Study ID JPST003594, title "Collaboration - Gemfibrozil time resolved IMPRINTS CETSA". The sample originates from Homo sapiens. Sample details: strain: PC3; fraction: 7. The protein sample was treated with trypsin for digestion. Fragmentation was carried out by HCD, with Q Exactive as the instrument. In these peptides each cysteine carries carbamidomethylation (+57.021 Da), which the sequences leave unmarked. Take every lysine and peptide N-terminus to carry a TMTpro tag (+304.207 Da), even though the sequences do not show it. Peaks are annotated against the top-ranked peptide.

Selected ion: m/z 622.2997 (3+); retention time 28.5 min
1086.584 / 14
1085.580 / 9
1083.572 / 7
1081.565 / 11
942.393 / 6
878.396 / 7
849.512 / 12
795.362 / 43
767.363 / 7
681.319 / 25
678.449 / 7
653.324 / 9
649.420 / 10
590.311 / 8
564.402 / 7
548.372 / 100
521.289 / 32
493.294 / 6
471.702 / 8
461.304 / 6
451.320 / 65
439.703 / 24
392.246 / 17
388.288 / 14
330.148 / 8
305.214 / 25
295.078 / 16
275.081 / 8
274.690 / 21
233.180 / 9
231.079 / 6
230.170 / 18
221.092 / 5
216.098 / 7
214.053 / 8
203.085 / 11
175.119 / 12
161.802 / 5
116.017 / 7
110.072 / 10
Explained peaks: 216.10 [int(NT)], 274.69 [y2++], 275.08 [int(CN)], 305.21 [cleaved tag], 392.25 [b1+], 451.32 [y1+], 493.29 [a2+], 521.29 [b2+], 548.37 [y2+], 649.42 [y3+], 653.32 [a3+], 681.32 [b3+], 767.36 [a4+], 795.36 [b4+], 878.40 [b5-CH4SO+], 942.39 [b5+]
Matches:
1. SECNM[Oxidation]CNTPK, secure, 99%
Modified residues: oxidation on M5
Elemental formula: C62[13C]14H127N17[15N]4O26S3
Monoisotopic mass: 1863.8774 Da
Precursor error: -0.1 ppm
Intensity explained: 61%
Protein: Zinc finger Ran-binding domain-containing protein 2 (ZRANB2, O95218)